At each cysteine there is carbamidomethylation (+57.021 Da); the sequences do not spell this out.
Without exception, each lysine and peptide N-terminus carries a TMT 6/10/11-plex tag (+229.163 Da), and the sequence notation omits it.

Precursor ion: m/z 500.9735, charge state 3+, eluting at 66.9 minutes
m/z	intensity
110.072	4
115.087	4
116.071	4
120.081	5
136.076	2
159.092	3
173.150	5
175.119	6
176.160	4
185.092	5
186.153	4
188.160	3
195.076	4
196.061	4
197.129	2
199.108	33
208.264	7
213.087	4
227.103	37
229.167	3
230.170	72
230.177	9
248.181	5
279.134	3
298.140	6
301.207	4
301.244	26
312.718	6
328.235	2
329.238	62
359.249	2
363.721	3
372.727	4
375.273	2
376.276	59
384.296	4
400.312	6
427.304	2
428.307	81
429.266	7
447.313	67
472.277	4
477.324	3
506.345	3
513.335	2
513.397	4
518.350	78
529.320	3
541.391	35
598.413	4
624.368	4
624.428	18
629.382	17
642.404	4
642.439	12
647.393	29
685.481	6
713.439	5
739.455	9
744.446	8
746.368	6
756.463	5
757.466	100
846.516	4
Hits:
1. VVLTDPEAAK [very high]
Modified residues: only the fixed ones
Chemical formula: C62[13C]8H119N13[15N]2O20
Monoisotopic mass: 1499.8965 Da
Mass error: +1.5 ppm
Protein: Lysosomal acid glucosylceramidase (GBA1, P04062)
Protein's organism: Homo sapiens
Measured neutral mass: 1499.899 Da
Residues the ladder does not order: none
Peak labels:
185.09 int DP-CO
199.11 int PE-CO
213.09 int DP
227.10 int PE
230.17 whole tag
298.14 int PEA
301.24 a_1
329.24 b_1
359.25 y_1-NH3
363.72 y_5-H2O²⁺
372.73 y_5²⁺
376.28 y_1
400.31 a_2
428.31 b_2
447.31 y_2
513.40 a_3
518.35 y_3
541.39 b_3
624.43 b_4-H2O
629.38 y_4-H2O
642.44 b_4
647.39 y_4
739.46 b_5-H2O
744.45 y_5
757.47 b_5

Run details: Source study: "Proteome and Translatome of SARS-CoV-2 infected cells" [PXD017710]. Sample from Homo sapiens. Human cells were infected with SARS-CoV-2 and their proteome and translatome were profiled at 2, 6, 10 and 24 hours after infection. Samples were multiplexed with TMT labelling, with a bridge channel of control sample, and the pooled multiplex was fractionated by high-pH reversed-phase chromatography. Proteolytic enzyme: trypsin. MS/MS on Q Exactive HF, fragmentation by HCD.